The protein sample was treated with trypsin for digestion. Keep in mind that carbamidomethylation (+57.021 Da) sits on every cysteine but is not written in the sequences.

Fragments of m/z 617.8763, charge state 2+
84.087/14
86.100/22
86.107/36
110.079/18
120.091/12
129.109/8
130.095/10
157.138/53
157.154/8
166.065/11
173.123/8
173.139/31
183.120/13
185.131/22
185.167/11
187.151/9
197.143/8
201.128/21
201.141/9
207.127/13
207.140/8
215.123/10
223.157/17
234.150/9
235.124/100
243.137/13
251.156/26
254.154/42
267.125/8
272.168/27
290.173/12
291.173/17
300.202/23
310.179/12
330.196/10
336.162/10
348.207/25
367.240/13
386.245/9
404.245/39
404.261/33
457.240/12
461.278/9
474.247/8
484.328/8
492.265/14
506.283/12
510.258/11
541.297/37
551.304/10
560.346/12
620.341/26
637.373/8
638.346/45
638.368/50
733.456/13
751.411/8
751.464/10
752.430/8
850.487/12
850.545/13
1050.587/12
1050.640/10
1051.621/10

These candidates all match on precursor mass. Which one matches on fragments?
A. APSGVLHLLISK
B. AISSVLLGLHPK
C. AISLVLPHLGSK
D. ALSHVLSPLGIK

C
Matched b and y ions stand at 1 for A, 3 for B, 10 for C and 3 for D.

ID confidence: confident
Annotation: {"immonium L/I": 86.100, "a2": 157.138, "b2": 185.131, "y2": 234.150, "b3-H2O": 254.154, "b3": 272.168, "y3": 291.173, "int LPH": 348.207, "b4-H2O": 367.240, "y4-H2O": 386.245, "y4": 404.245, "b5": 484.328, "int PHLGS": 492.265, "y5": 541.297, "y6-H2O": 620.341, "y6": 638.368, "y7-H2O": 733.456, "y7": 751.464, "y8": 850.545, "y10": 1050.640}